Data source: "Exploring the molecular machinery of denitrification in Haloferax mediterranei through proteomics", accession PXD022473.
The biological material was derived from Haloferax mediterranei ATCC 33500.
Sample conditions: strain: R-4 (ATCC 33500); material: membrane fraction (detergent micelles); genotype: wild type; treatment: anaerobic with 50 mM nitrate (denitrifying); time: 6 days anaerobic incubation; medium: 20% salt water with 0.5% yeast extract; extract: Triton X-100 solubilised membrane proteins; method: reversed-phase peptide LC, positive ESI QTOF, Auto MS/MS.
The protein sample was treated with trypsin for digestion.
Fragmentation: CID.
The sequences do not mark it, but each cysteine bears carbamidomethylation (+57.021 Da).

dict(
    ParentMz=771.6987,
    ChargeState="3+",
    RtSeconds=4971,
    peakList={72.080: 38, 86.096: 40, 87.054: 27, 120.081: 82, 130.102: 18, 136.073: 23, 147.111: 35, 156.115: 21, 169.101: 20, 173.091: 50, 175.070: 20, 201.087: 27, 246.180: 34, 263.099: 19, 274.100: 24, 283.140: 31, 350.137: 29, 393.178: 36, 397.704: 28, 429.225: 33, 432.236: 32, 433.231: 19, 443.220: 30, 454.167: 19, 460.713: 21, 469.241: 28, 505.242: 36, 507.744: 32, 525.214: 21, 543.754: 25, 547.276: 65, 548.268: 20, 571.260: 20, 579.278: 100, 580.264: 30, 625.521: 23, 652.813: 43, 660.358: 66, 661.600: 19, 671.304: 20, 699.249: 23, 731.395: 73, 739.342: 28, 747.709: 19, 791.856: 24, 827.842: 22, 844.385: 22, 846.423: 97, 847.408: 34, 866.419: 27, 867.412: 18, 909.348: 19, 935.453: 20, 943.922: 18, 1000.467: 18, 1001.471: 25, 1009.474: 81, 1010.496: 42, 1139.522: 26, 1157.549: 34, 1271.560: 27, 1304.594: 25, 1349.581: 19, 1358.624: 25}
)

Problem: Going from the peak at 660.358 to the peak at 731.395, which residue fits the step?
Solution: That is a gap of 71.037, so it matches alanine (A) (residue mass 71.037).

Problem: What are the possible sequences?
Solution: EALNDKNVASDFYDALDGEVK
Assignment confidence: 99%

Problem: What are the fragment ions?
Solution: y1 (147.11), y2 (246.18), y5 (547.28), y6 (660.36), y7 (731.40), y8 (846.42), y9 (1009.47), y9++ (505.24), y11 (1271.56), y12 (1358.62), y18++ (1000.47), b2 (201.09), b11 (1157.55), b11++ (579.28), b12 (1304.59), b12++ (652.81), b14++ (791.86), y12-NH3++ (671.30), b8-NH3 (867.41), b9-H2O++ (469.24), b11-H2O (1139.52), a2 (173.09), internal SDF (350.14), imm V (72.08), imm L/I (86.10), imm N (87.05), imm F (120.08), imm Y (136.07)

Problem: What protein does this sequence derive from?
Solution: DNA-binding protein (HFX_0195, I3R126), residues 12 to 32.

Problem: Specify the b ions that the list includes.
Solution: b2, b11, b12 and b14.